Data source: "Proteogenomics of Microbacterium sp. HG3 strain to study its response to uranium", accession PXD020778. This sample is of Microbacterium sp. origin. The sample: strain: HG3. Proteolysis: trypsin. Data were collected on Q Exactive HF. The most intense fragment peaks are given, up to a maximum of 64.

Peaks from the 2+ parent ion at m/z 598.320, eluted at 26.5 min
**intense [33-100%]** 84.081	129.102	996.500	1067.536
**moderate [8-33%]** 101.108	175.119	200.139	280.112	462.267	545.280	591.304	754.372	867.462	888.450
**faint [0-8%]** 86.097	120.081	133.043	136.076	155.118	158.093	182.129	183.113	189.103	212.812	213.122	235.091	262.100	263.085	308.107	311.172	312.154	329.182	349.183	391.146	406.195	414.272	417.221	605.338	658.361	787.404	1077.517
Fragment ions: Imm-K-NH3 84.081 | Imm-L/I 86.097 | a1 101.108 | Imm-Y 136.076 | y1-NH3 158.093 | y1 175.119 | b2-H2O 182.129 | b2-NH3 183.113 | b2 200.139 | b3-H2O 311.172 | b3-NH3 312.154 | b3 329.182 | y3 349.183 | internal ELY 406.195 | y4 462.267 | y5 591.304 | y6 754.372 | y7 867.462 | y8 996.500 | y9 1067.536
Interpretation: KAELYELSSR
Confidence: 99%
Chemical formula: C52H86N14O18
Matched intensity: 62%
Backbone bonds with an ion: 8 of 9
Measured neutral mass: 1194.625 Da
Order not fixed by the main ion series: none